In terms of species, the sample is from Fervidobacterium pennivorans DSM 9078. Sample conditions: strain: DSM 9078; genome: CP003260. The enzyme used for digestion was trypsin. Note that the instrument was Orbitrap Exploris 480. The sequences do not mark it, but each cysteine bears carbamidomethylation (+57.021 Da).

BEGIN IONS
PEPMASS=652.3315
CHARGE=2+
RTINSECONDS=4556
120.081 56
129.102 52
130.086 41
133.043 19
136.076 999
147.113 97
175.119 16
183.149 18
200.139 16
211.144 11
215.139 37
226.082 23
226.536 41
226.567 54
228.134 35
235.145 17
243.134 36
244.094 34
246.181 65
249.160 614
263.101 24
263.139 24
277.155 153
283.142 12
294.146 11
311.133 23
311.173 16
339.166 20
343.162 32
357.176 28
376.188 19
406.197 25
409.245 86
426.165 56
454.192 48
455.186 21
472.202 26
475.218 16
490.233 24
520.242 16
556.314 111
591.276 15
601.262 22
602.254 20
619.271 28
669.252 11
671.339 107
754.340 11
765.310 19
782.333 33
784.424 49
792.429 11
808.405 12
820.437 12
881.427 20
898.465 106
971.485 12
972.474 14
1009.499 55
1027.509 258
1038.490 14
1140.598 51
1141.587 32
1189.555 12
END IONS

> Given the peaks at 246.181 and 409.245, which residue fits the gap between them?
A difference of 163.064 is observed; it matches tyrosine (Y), residue mass 163.063.

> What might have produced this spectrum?
YLENIDFYVK - 0.99

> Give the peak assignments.
120.081,Imm-F
129.102,y1-H2O+
130.086,y1-NH3+
136.076,Imm-Y
147.113,y1+
200.139,internal NI-CO
215.139,internal LE-CO
226.082,internal EN-H2O
228.134,internal NI
235.145,internal YV-CO
243.134,internal LE
244.094,internal EN
246.181,y2+
249.160,a2+
263.101,internal DF
263.139,internal YV
277.155,b2+
339.166,internal LEN-H2O
343.162,internal NID
357.176,internal LEN
376.188,internal IDF
406.197,b3+
409.245,y3+
426.165,internal DFY
472.202,internal ENID
490.233,internal NIDF
520.242,b4+
556.314,y4+
671.339,y5+
784.424,y6+
898.465,y7+
1009.499,y8-H2O+
1027.509,y8+
1140.598,y9+

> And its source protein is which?
Carbohydrate ABC transporter membrane protein 2, CUT1 family (Ferpe_0195, H9UA03), residues 267 to 276.

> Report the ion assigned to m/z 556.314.
Peak m/z 556.314 -> y4+: the last 4 residues (FYVK), charge 1+.